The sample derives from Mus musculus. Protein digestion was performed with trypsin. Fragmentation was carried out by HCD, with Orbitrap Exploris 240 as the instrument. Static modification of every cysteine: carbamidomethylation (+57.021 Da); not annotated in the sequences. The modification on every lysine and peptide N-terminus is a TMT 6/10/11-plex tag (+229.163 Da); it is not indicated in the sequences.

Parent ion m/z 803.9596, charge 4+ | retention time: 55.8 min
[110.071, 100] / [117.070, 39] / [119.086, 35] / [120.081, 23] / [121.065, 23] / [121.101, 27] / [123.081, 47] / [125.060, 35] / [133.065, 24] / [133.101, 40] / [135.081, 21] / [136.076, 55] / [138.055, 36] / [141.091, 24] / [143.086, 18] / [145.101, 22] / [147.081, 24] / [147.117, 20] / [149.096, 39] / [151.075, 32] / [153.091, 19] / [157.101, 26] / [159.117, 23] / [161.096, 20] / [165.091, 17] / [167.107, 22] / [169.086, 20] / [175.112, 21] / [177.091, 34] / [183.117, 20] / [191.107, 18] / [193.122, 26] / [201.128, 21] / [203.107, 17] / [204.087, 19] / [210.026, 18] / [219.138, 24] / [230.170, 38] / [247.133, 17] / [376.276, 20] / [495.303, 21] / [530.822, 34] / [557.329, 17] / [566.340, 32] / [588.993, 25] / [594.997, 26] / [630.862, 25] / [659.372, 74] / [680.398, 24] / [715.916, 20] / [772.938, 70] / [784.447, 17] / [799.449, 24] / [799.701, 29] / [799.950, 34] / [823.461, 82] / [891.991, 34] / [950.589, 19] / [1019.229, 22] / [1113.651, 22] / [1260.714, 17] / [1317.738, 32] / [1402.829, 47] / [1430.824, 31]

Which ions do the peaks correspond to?
376.276 -> y1 +K | 950.589 -> y4 +CGK | 1113.651 -> y5 +Y | 557.329 -> y5++ | 680.398 -> y7++ +FV | 772.938 -> y9++ +GQ | 823.461 -> y10++ +T | 891.991 -> y11++ +H | 594.997 -> y11+++ | 495.303 -> b6++ | 530.822 -> b7++ +A | 566.340 -> b8++ +A | 1260.714 -> b9 +E | 630.862 -> b9++ | 1317.738 -> b10 +G | 659.372 -> b10++ | 1430.824 -> b11 +I | 715.916 -> b11++ | 784.447 -> b12++ +H | 1402.829 -> a11 | 799.449 -> parent-H2O++++ | 799.701 -> parent-NH3++++ | 110.071 -> imm H | 120.081 -> imm F | 136.076 -> imm Y | 230.170 -> whole tag | 799.950 -> parent-NH3++++ isotope

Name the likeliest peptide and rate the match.
RTELFIAAEGIHTGQFVYCGKK
Est. probability: 99%

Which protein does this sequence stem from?
Large ribosomal subunit protein uL2 (Rpl8, P62918), residues 72 to 93; number of other genes with the same peptide: 1.

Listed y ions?
y1, y4, y5, y7, y9, y10 and y11.